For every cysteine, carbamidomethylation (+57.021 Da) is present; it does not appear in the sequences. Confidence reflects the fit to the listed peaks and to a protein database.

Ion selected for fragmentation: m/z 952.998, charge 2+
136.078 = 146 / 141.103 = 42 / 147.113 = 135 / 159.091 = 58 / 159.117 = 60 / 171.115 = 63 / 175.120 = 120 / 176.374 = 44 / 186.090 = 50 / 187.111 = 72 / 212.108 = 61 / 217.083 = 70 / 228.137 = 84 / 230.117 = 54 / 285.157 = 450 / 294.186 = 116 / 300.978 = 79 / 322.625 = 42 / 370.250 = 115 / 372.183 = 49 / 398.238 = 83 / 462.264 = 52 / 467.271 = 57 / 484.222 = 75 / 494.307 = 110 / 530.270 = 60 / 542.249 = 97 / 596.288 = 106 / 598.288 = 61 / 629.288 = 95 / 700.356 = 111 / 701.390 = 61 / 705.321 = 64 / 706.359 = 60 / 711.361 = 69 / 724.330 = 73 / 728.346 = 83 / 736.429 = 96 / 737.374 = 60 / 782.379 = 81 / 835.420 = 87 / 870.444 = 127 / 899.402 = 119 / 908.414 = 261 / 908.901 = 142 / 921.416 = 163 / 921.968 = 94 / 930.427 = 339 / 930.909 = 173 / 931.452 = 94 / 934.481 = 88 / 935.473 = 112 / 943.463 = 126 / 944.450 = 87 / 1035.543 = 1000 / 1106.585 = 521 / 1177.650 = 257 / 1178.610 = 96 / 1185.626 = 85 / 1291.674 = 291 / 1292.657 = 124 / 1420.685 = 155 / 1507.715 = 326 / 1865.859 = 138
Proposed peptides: {"IGNLSENAAPSDLESIFK": 0.99}
Formula: C83H133N21O30
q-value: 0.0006
Protein: Insulin-like growth factor 2 mRNA-binding protein 3 (IGF2BP3, O00425)
Organism: Homo sapiens
Peptide ends: one end was not made by the enzyme
Identified fragments:
147.113,y1
171.115,b2
186.090,internal NA
217.083,internal SE
228.137,internal NL
285.157,b3
294.186,y2
370.250,a4
398.238,b4
467.271,b5-H2O
494.307,y4
542.249,internal PSDLE
728.346,b7
736.429,y6
782.379,b8-NH3
870.444,b9
1035.543,y9
1106.585,y10
1291.674,y12
1420.685,y13
1507.715,y14

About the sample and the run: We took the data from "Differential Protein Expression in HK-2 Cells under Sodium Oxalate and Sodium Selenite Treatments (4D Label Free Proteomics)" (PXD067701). Sample organism: Homo sapiens. Experimental condition: strain: HK-2; material: cells. Proteolysis was carried out with trypsin. Instrument used: Q Exactive. Fragmentation used: HCD.